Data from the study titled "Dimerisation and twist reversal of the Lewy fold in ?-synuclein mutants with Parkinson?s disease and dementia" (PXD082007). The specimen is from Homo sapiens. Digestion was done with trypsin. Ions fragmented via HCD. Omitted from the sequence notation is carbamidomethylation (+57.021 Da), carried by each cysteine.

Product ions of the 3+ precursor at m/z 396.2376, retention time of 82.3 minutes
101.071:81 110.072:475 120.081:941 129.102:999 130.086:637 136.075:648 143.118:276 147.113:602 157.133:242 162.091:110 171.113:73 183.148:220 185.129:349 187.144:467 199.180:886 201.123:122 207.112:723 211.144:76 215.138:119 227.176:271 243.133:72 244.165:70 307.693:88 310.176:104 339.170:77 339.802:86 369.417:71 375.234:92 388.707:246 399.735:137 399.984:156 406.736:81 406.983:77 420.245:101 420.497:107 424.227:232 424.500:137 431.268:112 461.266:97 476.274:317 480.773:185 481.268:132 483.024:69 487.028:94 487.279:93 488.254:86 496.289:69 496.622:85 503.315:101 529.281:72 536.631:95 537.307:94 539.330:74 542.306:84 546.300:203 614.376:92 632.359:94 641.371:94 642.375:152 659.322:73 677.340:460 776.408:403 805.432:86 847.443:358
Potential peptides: {"IILAVMDRQK": "99%"}
Mods: none | Elemental formula: C52H95N15O14S | Mass error: +0.5 ppm | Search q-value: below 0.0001 | Source protein: Regulating synaptic membrane exocytosis protein 2 (RIMS2, Q9UQ26) | Residues: 39-48 | Protein's organism: Homo sapiens | Residues the ladder does not order: R8-Q9
Marked peaks: 129.102 -> y1-H2O, 199.180 -> a2, 130.086 -> y1-NH3, 147.113 -> y1, 677.340 -> y5, 776.408 -> y6, 847.443 -> y7, 227.176 -> b2, 388.707 -> y6(2+), 424.227 -> y7(2+), 546.300 -> y4, 480.773 -> y8(2+), 431.268 -> y3, 537.307 -> y9(2+), 101.071 -> imm(Q), 339.170 -> y5(2+), 659.322 -> y5-H2O